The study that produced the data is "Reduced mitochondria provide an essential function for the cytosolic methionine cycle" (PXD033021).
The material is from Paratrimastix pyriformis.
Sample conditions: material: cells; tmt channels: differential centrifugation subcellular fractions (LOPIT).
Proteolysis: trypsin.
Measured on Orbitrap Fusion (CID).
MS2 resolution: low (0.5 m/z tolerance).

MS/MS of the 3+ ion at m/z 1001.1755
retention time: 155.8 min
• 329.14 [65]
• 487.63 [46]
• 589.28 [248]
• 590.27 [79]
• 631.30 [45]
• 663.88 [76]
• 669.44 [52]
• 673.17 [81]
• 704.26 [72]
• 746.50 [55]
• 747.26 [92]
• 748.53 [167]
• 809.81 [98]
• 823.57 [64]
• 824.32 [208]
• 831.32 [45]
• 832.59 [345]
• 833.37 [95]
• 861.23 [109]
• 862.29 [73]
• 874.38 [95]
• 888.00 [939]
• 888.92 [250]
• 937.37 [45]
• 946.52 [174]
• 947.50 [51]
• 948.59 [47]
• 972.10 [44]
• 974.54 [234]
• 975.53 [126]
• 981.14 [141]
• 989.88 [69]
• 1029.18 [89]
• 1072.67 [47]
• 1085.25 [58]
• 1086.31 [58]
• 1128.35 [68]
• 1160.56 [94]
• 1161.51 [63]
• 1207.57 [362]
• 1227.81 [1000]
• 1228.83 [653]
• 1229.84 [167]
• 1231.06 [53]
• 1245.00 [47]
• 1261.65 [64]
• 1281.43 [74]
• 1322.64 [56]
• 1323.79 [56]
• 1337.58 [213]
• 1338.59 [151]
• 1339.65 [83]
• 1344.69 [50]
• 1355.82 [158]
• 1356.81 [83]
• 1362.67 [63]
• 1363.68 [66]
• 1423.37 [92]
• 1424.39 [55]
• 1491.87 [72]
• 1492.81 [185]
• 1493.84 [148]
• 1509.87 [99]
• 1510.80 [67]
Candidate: [TMT6plex]-EVC[Carbamidomethyl]ENIWTTFHQPAILEDFLPGR (99%)
Mods: a TMT 6/10/11-plex tag on the N-terminus and carbamidomethylation on C3
Calculated monoisotopic mass: 3000.5007 Da
Matched intensity: 68%
Bonds covered: 15 of 22
Protein: D-alanine--D-alanine ligase (PAPYR_10366, A0ABQ8U680)
Residues: 791-813
Neutral mass: 3000.505 Da
Stretches of unproven order: E1-E4, P13-A14, F19-L20, P21-R23
Assigned peaks:
• 329.14 [65] "y3"
• 487.63 [46] "unknown"
• 589.28 [248] "y5"
• 590.27 [79] "unknown"
• 631.30 [45] "unknown"
• 663.88 [76] "unknown"
• 669.44 [52] "y12-H2O^2+"
• 673.17 [81] "unknown"
• 704.26 [72] "y6"
• 746.50 [55] "unknown"
• 747.26 [92] "b4 or y13^2+"
• 748.53 [167] "unknown"
• 809.81 [98] "unknown"
• 823.57 [64] "unknown"
• 824.32 [208] "b11^2+"
• 831.32 [45] "unknown"
• 832.59 [345] "unknown"
• 833.37 [95] "unknown"
• 861.23 [109] "b5"
• 862.29 [73] "b5 iso1"
• 874.38 [95] "unknown"
• 888.00 [939] "b12^2+"
• 888.92 [250] "unknown"
• 937.37 [45] "unknown"
• 946.52 [174] "y8"
• 947.50 [51] "y8 iso1"
• 948.59 [47] "unknown"
• 972.10 [44] "b14^2+"
• 974.54 [234] "b6"
• 975.53 [126] "b6 iso1"
• 981.14 [141] "unknown"
• 989.88 [69] "unknown"
• 1029.18 [89] "unknown"
• 1072.67 [47] "unknown"
• 1085.25 [58] "b16^2+"
• 1086.31 [58] "unknown"
• 1128.35 [68] "y19^2+"
• 1160.56 [94] "b7"
• 1161.51 [63] "b7 iso1"
• 1207.57 [362] "b18^2+"
• 1227.81 [1000] "y11"
• 1228.83 [653] "y11 iso1"
• 1229.84 [167] "unknown"
• 1231.06 [53] "unknown"
• 1245.00 [47] "unknown"
• 1261.65 [64] "b8"
• 1281.43 [74] "unknown"
• 1322.64 [56] "unknown"
• 1323.79 [56] "unknown"
• 1337.58 [213] "b20^2+"
• 1338.59 [151] "unknown"
• 1339.65 [83] "unknown"
• 1344.69 [50] "b9-H2O"
• 1355.82 [158] "y12"
• 1356.81 [83] "y12 iso1"
• 1362.67 [63] "b9"
• 1363.68 [66] "b9 iso1"
• 1423.37 [92] "unknown"
• 1424.39 [55] "unknown"
• 1491.87 [72] "b10-H2O"
• 1492.81 [185] "y13"
• 1493.84 [148] "y13 iso1"
• 1509.87 [99] "b10"
• 1510.80 [67] "b10 iso1"